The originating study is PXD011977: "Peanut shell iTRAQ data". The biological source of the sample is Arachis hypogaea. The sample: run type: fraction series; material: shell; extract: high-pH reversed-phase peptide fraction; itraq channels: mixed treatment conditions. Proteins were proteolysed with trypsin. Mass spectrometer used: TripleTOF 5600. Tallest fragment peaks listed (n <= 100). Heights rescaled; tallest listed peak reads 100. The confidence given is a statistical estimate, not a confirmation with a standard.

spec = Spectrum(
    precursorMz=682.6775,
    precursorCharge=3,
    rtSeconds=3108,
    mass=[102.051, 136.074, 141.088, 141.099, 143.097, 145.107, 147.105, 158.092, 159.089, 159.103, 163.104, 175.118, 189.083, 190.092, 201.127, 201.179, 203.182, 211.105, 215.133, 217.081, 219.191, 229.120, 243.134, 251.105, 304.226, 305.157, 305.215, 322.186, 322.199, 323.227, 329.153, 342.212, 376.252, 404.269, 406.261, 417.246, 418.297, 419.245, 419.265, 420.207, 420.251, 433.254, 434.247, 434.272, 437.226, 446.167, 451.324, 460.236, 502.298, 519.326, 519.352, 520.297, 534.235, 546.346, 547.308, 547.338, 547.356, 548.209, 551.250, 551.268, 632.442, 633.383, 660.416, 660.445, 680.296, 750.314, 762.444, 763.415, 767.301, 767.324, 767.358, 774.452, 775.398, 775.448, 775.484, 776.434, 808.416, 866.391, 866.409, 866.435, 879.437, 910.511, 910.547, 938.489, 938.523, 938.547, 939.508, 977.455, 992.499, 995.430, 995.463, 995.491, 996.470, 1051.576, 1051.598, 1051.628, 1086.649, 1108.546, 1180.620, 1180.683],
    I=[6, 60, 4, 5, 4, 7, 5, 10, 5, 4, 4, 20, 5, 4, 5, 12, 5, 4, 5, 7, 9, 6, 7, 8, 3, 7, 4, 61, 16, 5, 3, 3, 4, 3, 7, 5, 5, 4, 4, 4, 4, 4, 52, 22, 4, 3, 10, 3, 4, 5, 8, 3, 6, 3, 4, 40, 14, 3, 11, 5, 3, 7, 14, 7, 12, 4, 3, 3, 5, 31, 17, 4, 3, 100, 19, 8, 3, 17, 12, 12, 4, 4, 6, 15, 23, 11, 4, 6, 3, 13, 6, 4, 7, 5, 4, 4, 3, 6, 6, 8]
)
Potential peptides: {"[iTRAQ8plex]-ELIDYLEVSENDFR": 0.99}
Error: -7.5 ppm
Explained intensity: 54%
Bond coverage: 12 of 13
Measured neutral mass: 2045.011 Da
Residues whose order the peaks leave open: N11-D12
Fragment ions:
775.45 → b4+
322.19 → y2+
136.07 → imm(Y)
434.25 → b1+
547.34 → b2+
767.32 → y6+
938.52 → b5+
175.12 → y1+
866.39 → y7+
660.42 → b3+
995.43 → y8+
680.30 → y5+
551.25 → y4+
158.09 → y1-NH3+
519.35 → a2+
305.16 → y2-NH3+
406.26 → a1+
217.08 → internal SE
243.13 → internal LE
1180.62 → b7+
534.24 → y4-NH3+
1108.55 → y9+
910.51 → a5+
1051.60 → b6+
750.31 → y6-NH3+